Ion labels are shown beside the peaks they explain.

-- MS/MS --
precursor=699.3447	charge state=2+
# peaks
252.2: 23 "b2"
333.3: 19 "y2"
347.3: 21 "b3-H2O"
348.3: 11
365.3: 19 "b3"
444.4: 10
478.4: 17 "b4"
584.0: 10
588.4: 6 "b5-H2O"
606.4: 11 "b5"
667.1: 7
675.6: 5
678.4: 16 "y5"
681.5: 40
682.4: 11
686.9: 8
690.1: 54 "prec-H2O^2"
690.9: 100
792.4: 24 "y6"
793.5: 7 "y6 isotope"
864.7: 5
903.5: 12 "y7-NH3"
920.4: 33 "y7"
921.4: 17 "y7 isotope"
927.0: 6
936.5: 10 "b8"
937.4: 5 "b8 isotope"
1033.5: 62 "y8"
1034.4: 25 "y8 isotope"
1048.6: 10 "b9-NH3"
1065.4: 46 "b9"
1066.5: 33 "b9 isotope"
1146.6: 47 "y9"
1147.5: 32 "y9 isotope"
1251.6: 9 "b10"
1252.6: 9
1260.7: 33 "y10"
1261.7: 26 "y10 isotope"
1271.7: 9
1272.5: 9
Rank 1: HNIIQNSEEWK - 99%
Mods: none
Formula: C61H92N18O20
Calculated monoisotopic mass: 1396.6735 Da
Mass error: +0.9 ppm
Matched intensity: 72%
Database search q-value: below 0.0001
Neutral mass: 1396.675 Da
Stretches of unproven order: S7-E8

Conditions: Organisms in this study: Bathymodiolus thermophilus and Bathymodiolus azoricus. Conditions of this sample: material: gill tissue. Digestion protease: trypsin. Expect fragment mass errors of up to 0.5 m/z.